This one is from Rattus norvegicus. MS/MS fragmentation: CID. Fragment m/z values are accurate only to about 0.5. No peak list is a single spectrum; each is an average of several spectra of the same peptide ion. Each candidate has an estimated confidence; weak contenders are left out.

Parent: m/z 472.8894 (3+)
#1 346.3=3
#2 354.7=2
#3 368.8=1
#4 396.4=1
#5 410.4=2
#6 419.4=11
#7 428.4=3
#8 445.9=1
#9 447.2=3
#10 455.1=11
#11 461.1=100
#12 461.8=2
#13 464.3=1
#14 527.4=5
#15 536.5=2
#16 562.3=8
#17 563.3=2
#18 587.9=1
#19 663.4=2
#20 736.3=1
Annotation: y3 346.3, y4 447.2, y5 562.3, b7^2 428.4, b7-H2O^2 419.4, b9-H2O^2 527.4, y5 isotope 563.3
Putative peptide: ELNHM[Oxidation]LTDTGNR
Confidence: firm, 99%
Modified residues: oxidation on M5
Theoretical neutral mass: 1415.6463 Da
Explained intensity: 21%
Bonds covered: 3 of 11